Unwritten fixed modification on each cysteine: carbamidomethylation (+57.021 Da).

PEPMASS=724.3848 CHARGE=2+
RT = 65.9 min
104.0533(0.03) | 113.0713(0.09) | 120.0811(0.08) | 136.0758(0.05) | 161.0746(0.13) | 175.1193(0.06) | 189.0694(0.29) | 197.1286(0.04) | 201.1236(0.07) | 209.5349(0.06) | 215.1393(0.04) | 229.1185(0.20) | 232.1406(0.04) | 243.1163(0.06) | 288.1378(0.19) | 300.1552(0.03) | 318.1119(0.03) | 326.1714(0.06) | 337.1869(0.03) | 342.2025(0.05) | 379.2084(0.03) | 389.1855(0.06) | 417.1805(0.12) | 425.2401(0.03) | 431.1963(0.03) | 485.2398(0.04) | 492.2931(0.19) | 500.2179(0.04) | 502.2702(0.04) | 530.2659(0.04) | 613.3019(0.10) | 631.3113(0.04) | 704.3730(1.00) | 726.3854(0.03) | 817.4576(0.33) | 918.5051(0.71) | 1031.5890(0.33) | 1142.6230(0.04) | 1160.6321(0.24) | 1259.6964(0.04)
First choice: GMVELTLPDLFGR - 99%
Mass error: +0.7 ppm; Explained intensity: 90%; Cleavages seen: 10 of 12; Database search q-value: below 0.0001; Source protein: Sensory histidine kinase/phosphatase NtrB (ntrB, Q0K992); Residues: 82-94; Taxon: Cupriavidus necator; Measured neutral mass: 1446.755 Da; Stretches of unproven order: G1-M2, P8-D9
Labelled peaks:
104.0533  M immonium
120.0811  F immonium
161.0746  a2
175.1193  y1
189.0694  b2
197.1286  internal-LT-18
201.1236  internal-VE-28
215.1393  internal-LT
229.1185  internal-VE
232.1406  y2
288.1378  b3
326.1714  internal-LPD
342.2025  internal-VEL
379.2084  y3
389.1855  a4
417.1805  b4
492.2931  y4
502.2702  a5
530.2659  b5
613.3019  b6-18
631.3113  b6
704.3730  y6
726.3854  b7-18
817.4576  y7
918.5051  y8
1031.5890  y9
1142.6230  y10-18
1160.6321  y10
1259.6964  y11

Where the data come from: The specimen is from Cupriavidus necator H16. The digest was prepared with trypsin. Run on Q Exactive HF, fragmented with HCD.